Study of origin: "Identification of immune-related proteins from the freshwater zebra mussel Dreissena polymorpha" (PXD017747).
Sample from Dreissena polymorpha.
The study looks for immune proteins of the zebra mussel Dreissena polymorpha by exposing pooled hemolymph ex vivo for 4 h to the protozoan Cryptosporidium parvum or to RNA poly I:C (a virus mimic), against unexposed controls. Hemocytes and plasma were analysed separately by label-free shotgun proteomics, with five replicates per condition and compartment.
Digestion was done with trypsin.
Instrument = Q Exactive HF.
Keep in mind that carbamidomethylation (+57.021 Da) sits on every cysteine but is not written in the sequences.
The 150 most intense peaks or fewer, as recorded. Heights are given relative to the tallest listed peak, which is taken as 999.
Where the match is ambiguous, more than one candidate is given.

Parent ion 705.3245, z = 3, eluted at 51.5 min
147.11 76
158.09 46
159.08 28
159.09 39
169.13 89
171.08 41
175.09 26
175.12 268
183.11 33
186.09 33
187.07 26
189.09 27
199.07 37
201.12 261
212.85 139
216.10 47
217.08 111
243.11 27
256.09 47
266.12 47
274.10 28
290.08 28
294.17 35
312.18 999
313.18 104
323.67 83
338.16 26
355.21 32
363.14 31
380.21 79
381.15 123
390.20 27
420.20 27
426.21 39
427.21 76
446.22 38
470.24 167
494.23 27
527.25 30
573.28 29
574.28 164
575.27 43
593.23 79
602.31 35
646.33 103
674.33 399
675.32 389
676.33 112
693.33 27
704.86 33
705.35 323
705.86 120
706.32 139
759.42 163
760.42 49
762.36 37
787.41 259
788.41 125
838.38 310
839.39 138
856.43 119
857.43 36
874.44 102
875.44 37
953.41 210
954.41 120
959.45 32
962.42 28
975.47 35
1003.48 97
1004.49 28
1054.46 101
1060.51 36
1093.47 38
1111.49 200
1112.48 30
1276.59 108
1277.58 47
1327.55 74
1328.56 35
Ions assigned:
m/z 175.12: y1 +R
m/z 312.18: y2 +H
m/z 427.21: y3 +D
m/z 574.28: y4 +F
m/z 338.16: y5 2+ +T
m/z 838.38: y6 +Y
m/z 953.41: y7 +D
m/z 1054.46: y8 +T
m/z 1111.49: y9 +G
m/z 1327.55: y11 +SE
m/z 355.21: b3 +TPR
m/z 470.24: b4 +N[Deamidated]
m/z 527.25: b5 +G
m/z 674.33: b6 +F
m/z 787.41: b7 +I
m/z 874.44: b8 +S
m/z 1003.48: b9 +E
m/z 1060.51: b10 +G
m/z 1276.59: b12 +TD
m/z 158.09: y1-NH3
m/z 294.17: y2-H2O
m/z 1093.47: y9-H2O
m/z 856.43: b8-H2O
m/z 646.33: a6
m/z 759.42: a7
m/z 159.08: GT internal
m/z 183.11: IS-H2O internal
m/z 187.07: EG internal
m/z 189.09: SE-CO internal
m/z 199.07: SE-H2O internal
m/z 201.12: IS internal
m/z 217.08: SE internal
m/z 256.09: SEG-H2O internal
m/z 274.10: SEG internal
m/z 426.21: PRN[Deamidated]G internal
m/z 573.28: PRN[Deamidated]GF internal
m/z 313.18: y2 iso1
m/z 760.42: a7 iso1
m/z 839.39: y6 iso1
m/z 857.43: b8-H2O iso1
m/z 875.44: b8 iso1
m/z 954.41: y7 iso1
m/z 1004.49: b9 iso1
m/z 1112.48: y9 iso1
m/z 1277.58: b12 iso1
m/z 1328.56: y11 iso1
Candidate: TPRN[Deamidated]GFISEGTDYTFDHR [near certain, 98%]
Chemical formula: C92H132N26O32 | Calculated mass: 2112.9501 Da | Backbone bonds with an ion: 15 of 17 | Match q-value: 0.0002